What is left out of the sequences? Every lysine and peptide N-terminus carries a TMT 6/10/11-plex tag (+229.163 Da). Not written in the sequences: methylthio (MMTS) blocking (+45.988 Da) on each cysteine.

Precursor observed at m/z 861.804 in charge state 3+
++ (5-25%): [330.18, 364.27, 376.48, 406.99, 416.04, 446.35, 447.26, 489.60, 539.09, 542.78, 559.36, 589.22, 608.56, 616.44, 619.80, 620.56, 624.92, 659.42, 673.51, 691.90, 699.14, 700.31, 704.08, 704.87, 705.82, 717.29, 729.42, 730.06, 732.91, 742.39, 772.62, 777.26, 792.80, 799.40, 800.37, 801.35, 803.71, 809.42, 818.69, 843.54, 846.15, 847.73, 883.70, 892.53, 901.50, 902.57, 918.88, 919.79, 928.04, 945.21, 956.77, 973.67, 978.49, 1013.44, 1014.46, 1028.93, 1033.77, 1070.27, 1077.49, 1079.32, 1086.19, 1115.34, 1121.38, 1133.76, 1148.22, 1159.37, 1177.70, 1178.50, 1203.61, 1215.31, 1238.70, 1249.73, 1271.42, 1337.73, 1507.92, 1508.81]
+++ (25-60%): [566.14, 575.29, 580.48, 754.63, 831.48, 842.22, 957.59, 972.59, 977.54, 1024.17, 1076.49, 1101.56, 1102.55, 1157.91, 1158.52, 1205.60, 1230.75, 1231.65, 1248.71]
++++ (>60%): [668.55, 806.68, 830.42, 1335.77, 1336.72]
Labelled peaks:
559.36,y5
729.42,y7 +GI
800.37,y8 +A
901.50,y9 +T
972.59,y10 +A
1101.56,y11 +E
1238.70,y12 +H
619.80,y12^2+
1335.77,y13 +P
668.55,y13^2+
704.08,y14^2+ +A
754.63,y15^2+ +T
717.29,b5
830.42,b6 +I
977.54,b7 +F
1076.49,b8 +V
1177.70,b9 +T
1248.71,b10 +A
673.51,b11^2+ +P
806.68,b13^2+ +HE
842.22,b14^2+ +A
892.53,b15^2+ +T
928.04,b16^2+ +A
956.77,b17^2+ +G
1205.60,b22^2+
1230.75,b10-18
831.48,b6 13C
902.57,y9 13C
973.67,y10 13C
978.49,b7 13C
1102.55,y11 13C
1231.65,b10-18 13C
1249.73,b10 13C
1336.72,y13 13C
Plausible peptides:
* ISGETIFVTAPHEATAGIIGVN[+0.9840]R (0.75)

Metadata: The sample material stems from Homo sapiens. The digestion used trypsin. Recorded with CID fragmentation (instrument: Orbitrap Fusion Lumos). Expect fragment mass errors of up to 0.5 m/z.